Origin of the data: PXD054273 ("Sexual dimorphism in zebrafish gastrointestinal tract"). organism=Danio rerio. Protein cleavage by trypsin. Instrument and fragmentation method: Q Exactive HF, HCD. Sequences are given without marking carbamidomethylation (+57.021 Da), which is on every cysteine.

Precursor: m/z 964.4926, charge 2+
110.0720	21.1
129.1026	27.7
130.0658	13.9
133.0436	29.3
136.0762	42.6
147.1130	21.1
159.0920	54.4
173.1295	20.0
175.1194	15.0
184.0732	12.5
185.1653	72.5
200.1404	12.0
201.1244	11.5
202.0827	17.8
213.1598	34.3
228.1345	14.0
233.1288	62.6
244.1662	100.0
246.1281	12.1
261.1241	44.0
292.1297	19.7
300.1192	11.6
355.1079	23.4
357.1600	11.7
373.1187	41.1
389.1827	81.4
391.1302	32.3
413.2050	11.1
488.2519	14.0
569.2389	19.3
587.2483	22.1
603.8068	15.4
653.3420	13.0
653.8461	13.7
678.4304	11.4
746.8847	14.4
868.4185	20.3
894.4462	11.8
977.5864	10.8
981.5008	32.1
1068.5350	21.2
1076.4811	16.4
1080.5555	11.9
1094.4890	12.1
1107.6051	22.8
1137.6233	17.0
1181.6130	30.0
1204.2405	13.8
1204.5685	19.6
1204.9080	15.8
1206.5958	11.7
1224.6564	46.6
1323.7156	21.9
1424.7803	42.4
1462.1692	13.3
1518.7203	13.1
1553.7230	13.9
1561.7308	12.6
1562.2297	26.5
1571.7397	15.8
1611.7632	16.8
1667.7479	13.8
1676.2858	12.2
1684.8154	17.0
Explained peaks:
- y1, 147.1130
- y2, 244.1662
- y6, 678.4304
- y8, 977.5864
- y9, 1137.6233
- y10, 1224.6564
- y11, 1323.7156
- y12, 1424.7803
- b3, 391.1302
- b13, 1571.7397
- b14, 1684.8154
- y1-H2O, 129.1026
- y11-NH3^2, 653.8461
- b3-H2O, 373.1187
- b5-H2O, 587.2483
- b13-H2O, 1553.7230
- imm(H), 110.0720
- imm(C(cam)), 133.0436
- imm(W), 159.0920
Leading candidate: ETCITVSCWIAHLIPK
Confidence in the match: 0.99
Modifications: only the fixed ones
Monoisotopic mass: 1926.9696 Da
Intensity explained: 37%
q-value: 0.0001
Protein: Proteasome activator complex subunit 2 (psme2, Q9PUC4)
Taxon: Danio rerio
Neutral mass: 1926.971 Da